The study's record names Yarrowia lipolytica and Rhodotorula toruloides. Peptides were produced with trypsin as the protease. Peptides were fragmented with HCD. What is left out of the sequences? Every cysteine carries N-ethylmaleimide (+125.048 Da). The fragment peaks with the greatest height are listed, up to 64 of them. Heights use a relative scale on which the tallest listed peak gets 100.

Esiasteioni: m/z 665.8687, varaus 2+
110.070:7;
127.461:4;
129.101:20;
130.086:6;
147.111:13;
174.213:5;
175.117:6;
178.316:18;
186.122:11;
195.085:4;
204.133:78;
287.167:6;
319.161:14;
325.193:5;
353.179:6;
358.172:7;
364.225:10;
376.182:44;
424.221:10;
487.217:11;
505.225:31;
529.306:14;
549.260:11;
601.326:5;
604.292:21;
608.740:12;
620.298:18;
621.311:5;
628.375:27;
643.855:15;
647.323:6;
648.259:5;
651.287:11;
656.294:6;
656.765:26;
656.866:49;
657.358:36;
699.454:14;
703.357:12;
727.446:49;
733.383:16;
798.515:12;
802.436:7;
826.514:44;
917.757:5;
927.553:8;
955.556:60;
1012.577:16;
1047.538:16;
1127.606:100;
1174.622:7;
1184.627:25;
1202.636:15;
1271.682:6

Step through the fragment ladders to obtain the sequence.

For precursor m/z 665.8687 and charge 2+: neutral mass 1329.723 Da.

y ions in order from the C-terminus, measured from water plus a proton (19.018):
y1 147.111: +128.093 = K
y2 204.133: +57.022 = G
y3 319.161: +115.028 = D
y4 376.182: +57.021 = G
y5 505.225: +129.043 = E
y6 604.292: +99.067 = V
y7 703.357: +99.065 = V
y8 802.436: +99.079 = V
y ion 1174.622: +372.186 = a stretch of undetermined residues
Going from the last y ion to the whole peptide (MH+): 156.11 = R

Reading from the N-terminal end, the b series starts at a proton (1.007):
b ion 529.306: +528.299 = a stretch of undetermined residues
b ion 628.375: +99.069 = V
b ion 727.446: +99.071 = V
b ion 826.514: +99.068 = V
b ion 955.556: +129.042 = E
b ion 1012.577: +57.021 = G
b ion 1127.606: +115.029 = D
b ion 1184.627: +57.021 = G
Taking water and the last b ion from MH+ leaves 128.09 = K

Putting the steps together: R[gap 372.186]VVVEGDGK. This is not a full sequence.

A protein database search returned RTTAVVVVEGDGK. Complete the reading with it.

The gap of 372.186 is TTAV, calculated 372.201.
Its calculated mass is 1329.725 Da, and the precursor gives 1329.723.

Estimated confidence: 99%
Labelled peaks: 129.101: y1-18 | 130.086: y1-17 | 147.111: y1 | 186.122: y2-18 | 204.133: y2 | 319.161: y3 | 358.172: y4-18 | 364.225: b7(2+) | 376.182: y4 | 487.217: y5-18 | 505.225: y5 | 529.306: b5 | 604.292: y6 | 628.375: b6 | 656.866: p-18(2+) | 657.358: p-17(2+) | 699.454: a7 | 703.357: y7 | 727.446: b7 | 798.515: a8 | 802.436: y8 | 826.514: b8 | 955.556: b9 | 1012.577: b10 | 1127.606: b11 | 1174.622: y12 | 1184.627: b12